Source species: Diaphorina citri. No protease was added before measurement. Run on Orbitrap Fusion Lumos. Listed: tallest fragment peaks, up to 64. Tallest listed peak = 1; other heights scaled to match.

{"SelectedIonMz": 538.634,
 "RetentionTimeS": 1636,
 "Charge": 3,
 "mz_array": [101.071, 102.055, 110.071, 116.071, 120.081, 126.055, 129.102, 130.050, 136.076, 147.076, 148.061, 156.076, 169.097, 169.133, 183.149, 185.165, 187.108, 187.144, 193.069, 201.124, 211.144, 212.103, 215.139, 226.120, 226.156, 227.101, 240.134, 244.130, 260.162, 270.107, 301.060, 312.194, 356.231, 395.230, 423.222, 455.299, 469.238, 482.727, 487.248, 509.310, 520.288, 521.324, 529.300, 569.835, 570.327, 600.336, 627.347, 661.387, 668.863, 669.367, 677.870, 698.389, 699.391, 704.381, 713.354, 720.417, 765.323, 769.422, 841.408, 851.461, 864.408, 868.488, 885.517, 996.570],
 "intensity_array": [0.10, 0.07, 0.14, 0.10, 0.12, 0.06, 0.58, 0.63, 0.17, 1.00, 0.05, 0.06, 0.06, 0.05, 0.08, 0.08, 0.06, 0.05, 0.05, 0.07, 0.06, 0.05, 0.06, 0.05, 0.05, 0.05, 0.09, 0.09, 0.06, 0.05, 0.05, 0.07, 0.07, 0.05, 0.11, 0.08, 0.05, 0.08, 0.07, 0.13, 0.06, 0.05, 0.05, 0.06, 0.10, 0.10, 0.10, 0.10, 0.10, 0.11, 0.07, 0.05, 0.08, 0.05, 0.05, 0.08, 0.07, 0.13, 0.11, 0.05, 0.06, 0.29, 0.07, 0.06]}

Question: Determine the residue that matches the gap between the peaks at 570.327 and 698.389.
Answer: The residue mass of glutamine (Q) is 128.059, which matches the gap of 128.062.

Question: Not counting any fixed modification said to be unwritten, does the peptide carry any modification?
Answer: No, there is none to report.

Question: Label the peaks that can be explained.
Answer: 147.076: y1, 260.162: y2, 356.231: b3, 455.299: b4, 570.327: b5, 698.389: b6, 769.422: b7, 868.488: b8, 996.570: b9, 569.835: b11^2+, 627.347: b12^2+, 677.870: b13^2+, 130.050: y1-17, 240.134: b2-17, 120.081: b2-18^2+, 851.461: b8-17, 668.863: b13-18^2+, 669.367: b13-17^2+, 187.144: internal TL-28, 215.139: internal TL, 101.071: Imm-Q

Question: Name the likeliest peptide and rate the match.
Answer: KQVVDQAVKAADTLQ (99%)

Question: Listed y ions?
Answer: y1 and y2.

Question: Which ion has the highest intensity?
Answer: For m/z 147.076, the assignment is y1: the last residue (Q), charge 1+.

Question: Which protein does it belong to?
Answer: Uncharacterized protein LOC108253232 (LOC108253232, A0A3Q0JB07), residues 172 to 186; it is shared, with other genes numbering 2.

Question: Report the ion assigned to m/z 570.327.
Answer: Identity of m/z 570.327: b5 - the first 5 residues (KQVVD), charge 1+.